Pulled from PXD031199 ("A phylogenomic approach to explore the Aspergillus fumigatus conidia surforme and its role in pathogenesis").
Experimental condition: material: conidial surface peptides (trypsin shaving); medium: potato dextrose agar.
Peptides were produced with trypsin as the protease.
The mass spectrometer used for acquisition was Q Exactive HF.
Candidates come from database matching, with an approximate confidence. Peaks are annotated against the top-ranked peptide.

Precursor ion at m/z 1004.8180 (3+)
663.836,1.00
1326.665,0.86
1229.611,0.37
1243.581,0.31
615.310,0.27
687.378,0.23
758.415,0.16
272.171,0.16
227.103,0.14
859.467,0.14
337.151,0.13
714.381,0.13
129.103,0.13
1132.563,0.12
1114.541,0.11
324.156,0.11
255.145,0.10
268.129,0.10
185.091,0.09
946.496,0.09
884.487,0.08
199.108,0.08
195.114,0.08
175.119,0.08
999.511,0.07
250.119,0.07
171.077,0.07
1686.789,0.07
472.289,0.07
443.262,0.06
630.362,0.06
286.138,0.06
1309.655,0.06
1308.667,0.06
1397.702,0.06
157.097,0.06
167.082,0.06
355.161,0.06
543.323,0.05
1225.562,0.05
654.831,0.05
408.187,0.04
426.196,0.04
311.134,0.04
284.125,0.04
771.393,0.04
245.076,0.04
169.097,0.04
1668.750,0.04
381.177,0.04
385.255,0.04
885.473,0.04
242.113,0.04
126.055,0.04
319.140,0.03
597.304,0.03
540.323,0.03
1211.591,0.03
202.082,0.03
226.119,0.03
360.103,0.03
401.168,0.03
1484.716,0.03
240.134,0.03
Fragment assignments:
129.103,internal VG-CO
157.097,internal VG
167.082,internal PS-H2O
169.097,internal AP
175.119,y1
185.091,internal PS
195.114,internal PP
199.108,b2-NH3
202.082,internal SN
227.103,internal EP
245.076,internal DE
255.145,y2-NH3
272.171,y2
284.125,internal PEG
286.138,internal IGD
324.156,internal PPE
360.103,internal DDE
381.177,internal PPEG
385.255,y3
401.168,internal GLDD
443.262,b4
472.289,y4
543.323,y5
597.304,b6-H2O
615.310,b6
630.362,y6
654.831,y14-H2O++
663.836,y14++
687.378,y7
714.381,b7
758.415,y8
771.393,b8
859.467,y9
884.487,b9
946.496,y10
999.511,b10
1114.541,b11
1132.563,y12
1211.591,y13-H2O
1225.562,b12-H2O
1229.611,y13
1243.581,b12
1308.667,y14-H2O
1326.665,y14
1397.702,y15
1686.789,b17
What it could be:
#1 KSNIGDVGLDDEPSTSAPPEGSTAGSASLPR 0.99
PTMs: none
Calculated mass: 3011.4320 Da
Cleavages seen: 22 of 30
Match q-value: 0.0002